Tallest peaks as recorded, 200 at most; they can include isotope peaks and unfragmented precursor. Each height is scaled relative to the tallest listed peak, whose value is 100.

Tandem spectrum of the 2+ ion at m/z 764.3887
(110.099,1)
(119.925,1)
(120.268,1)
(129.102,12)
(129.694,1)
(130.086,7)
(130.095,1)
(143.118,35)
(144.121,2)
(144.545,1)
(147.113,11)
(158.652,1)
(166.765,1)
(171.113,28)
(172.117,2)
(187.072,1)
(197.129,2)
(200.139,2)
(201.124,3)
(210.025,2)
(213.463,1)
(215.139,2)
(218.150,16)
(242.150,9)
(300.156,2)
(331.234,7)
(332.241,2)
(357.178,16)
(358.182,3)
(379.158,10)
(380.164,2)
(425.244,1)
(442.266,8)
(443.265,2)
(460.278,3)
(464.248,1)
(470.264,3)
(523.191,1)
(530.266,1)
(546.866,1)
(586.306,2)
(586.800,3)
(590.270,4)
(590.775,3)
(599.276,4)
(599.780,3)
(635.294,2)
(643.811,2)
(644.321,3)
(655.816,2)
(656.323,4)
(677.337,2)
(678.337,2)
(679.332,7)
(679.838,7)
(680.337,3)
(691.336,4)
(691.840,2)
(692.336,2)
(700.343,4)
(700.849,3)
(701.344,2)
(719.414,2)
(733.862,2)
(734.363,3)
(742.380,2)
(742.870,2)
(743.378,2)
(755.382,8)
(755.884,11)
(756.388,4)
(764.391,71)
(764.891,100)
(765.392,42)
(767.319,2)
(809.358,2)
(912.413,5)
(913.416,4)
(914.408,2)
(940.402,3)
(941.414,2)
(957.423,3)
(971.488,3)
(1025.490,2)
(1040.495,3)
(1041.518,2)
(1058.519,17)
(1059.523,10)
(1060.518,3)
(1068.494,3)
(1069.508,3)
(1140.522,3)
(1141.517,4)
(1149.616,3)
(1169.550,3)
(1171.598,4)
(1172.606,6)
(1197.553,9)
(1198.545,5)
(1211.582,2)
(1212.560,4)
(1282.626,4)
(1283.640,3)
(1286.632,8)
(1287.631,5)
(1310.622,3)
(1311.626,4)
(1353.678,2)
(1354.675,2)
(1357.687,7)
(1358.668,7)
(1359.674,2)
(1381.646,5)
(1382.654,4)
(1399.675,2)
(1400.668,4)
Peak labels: p^2 M+1 = 764.89, p^2 = 764.39, p^2 M+2 = 765.39, a2 = 143.12, b2 = 171.11, y9 = 1058.52, b4 = 357.18, y2 = 218.15, y1-H2O = 129.10, y1 = 147.11, p-NH3^2 = 755.88, y9 M+1 = 1059.52, b3 = 242.15, b11 = 1197.55, y4-H2O = 442.27, p-H2O^2 = 755.38, y11 = 1286.63, y12^2 = 679.33, y1-NH3 = 130.09, y3 = 331.23, y12 = 1357.69, y12^2 M+1 = 679.84, y10 M+1 = 1172.61, a9 = 912.41, b13 = 1381.65, y11 M+1 = 1287.63, b13 M+1 = 1382.65, b11-H2O^2 = 590.27, p-NH3^2 M+1 = 756.39, y10 = 1171.60, b13^2 = 691.34, a12 = 1282.63, b12 M+1 = 1311.63, b11^2 = 599.28, a9 M+1 = 913.42, b12^2 M+1 = 656.32, b4 M+1 = 358.18, b10 = 1068.49, y4 = 460.28, b12 = 1310.62, y8 = 971.49, b11^2 M+1 = 599.78, y2-NH3 = 201.12, b11-H2O^2 M+1 = 590.78, b5 = 470.26, y9 M+2 = 1060.52, b9 = 940.40, y12^2 M+2 = 680.34, a11 = 1169.55, a12 M+1 = 1283.64, y9-H2O = 1040.50, b13^2 M+1 = 691.84, a2 M+1 = 144.12, b12^2 = 655.82, b13^2 M+2 = 692.34, y6 = 719.41, y10^2 = 586.31, y11^2 = 643.81, y4-H2O M+1 = 443.27, b2 M+1 = 172.12, a13 = 1353.68, b8 = 809.36, a13 M+1 = 1354.68, b9 M+1 = 941.41, y2-H2O = 200.14, y11-NH3^2 = 635.29, internal-LAD = 300.16, internal-AD = 187.07
Best hit: GLADISTEMKELAK and a sodium ion in place of a proton (+21.982 Da), position not fixed by the fragments
Assignment confidence: probable, 90%

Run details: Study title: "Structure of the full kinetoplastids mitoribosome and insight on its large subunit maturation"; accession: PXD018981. The study's record names Leishmania tarentolae and Trypanosoma cruzi cruzi. Digest: trypsin. Which instrument? Q Exactive.